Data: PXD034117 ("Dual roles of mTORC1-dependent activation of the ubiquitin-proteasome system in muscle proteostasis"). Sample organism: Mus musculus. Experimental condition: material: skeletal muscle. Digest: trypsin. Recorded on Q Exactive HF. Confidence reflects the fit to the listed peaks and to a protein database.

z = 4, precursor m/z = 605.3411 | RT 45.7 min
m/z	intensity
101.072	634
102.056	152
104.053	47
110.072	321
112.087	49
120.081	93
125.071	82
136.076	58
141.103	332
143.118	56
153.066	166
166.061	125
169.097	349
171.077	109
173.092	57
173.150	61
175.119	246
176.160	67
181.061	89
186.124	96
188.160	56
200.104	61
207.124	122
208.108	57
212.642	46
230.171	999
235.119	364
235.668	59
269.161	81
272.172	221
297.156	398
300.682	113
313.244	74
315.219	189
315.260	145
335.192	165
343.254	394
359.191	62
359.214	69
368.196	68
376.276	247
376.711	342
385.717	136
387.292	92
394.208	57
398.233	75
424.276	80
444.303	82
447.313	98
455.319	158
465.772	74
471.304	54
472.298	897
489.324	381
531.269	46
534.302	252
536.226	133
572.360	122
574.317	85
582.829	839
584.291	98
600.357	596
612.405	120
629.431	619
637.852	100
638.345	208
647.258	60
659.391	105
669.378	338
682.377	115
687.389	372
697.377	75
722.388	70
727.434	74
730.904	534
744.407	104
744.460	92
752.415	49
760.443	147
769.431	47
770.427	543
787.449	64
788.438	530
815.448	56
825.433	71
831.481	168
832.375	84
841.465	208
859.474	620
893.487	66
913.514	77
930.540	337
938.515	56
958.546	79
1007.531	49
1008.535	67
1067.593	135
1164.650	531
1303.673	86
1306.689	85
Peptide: (+229.16)-LEQSTAVPAQPHWDK(+229.16)PR
Certainty: 0.99
Modified residues: a TMT 6/10/11-plex tag on the N-terminus and a TMT 6/10/11-plex tag on K15
Elemental formula: C103[13C]8H174N28[15N]2O30
Error: +5.4 ppm
Matched intensity: 77%
Protein's organism: Mus musculus
Peak labels: 175.12 = y1, 272.17 = y2, 629.43 = y3, 315.22 = y3++, 744.46 = y4, 930.54 = y5, 465.77 = y5++, 1067.59 = y6, 534.30 = y6++, 1164.65 = y7, 582.83 = y7++, 682.38 = y9++, 730.90 = y10++, 343.25 = b1, 472.30 = b2, 600.36 = b3, 687.39 = b4, 788.44 = b5, 859.47 = b6, 958.55 = b7, 612.41 = y3-NH3, 727.43 = y4-NH3, 913.51 = y5-NH3, 574.32 = y7-NH3++, 637.85 = y8-H2O++, 638.35 = y8-NH3++, 722.39 = y10-NH3++, 669.38 = b4-H2O, 770.43 = b5-H2O, 841.47 = b6-H2O, 315.26 = a1, 444.30 = a2, 572.36 = a3, 659.39 = a4, 760.44 = a5, 831.48 = a6, 141.10 = int PA-CO, 169.10 = int PA, 173.09 = int TA, 200.10 = int AQ, 207.12 = int PH-CO, 235.12 = int PH, 297.16 = int PAQ, 359.19 = int STAV, 394.21 = int PAQP, 455.32 = int K(+229.16)P, 531.27 = int PAQPH, 536.23 = int PHWD, 893.49 = int PHWDK(+229.16), 101.07 = Imm-Q, 102.06 = Imm-E, 110.07 = Imm-H, 112.09 = Imm-R-NH3, 230.17 = whole tag